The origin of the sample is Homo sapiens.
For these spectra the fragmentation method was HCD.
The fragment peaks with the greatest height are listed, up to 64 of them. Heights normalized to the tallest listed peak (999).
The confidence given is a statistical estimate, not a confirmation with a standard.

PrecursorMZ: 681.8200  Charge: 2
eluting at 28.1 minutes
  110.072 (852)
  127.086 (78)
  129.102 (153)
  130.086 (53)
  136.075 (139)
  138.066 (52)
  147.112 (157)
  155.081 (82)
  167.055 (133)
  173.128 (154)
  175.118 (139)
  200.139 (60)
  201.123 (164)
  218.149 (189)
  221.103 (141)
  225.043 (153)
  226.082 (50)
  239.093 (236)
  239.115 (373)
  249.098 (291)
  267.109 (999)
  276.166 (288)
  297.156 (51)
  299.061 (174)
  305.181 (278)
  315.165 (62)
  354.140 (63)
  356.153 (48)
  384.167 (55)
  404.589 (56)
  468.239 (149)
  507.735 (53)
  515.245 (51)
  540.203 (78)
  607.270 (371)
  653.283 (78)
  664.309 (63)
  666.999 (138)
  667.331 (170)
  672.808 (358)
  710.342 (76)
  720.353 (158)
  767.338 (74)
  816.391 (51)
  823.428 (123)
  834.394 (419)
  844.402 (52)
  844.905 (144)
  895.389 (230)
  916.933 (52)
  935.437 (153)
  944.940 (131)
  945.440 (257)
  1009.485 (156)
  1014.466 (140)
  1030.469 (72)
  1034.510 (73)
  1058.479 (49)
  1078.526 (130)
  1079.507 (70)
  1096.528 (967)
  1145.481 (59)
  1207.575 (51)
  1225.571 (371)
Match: HESGELNQYSAK
Est. probability: 0.99
Mods: none | Calculated mass: 1361.6212 Da | Precursor mass error: +3.1 ppm | Backbone bonds with an ion: 10 of 11 | Protein match: Eukaryotic translation initiation factor 3 subunit I (EIF3I, Q13347) | Residues: 165-176 | Organism: Homo sapiens | Order not fixed by the main ion series: G4-E5
Ion assignments:
110.072	immonium H
129.102	y1-H2O
130.086	y1-NH3
136.075	immonium Y
147.112	y1
200.139	y2-H2O
201.123	y2-NH3
218.149	y2
239.115	a2
249.098	b2-H2O
267.109	b2
305.181	y3
354.140	b3
384.167	b7 2+
468.239	y4
540.203	b5
653.283	b6
672.808	precursor-H2O 2+
710.342	y6
767.338	b7
823.428	y7
895.389	b8
935.437	y8-NH3
1009.485	y9
1078.526	y10-H2O
1079.507	y10-NH3
1096.528	y10
1145.481	b10
1207.575	y11-H2O
1225.571	y11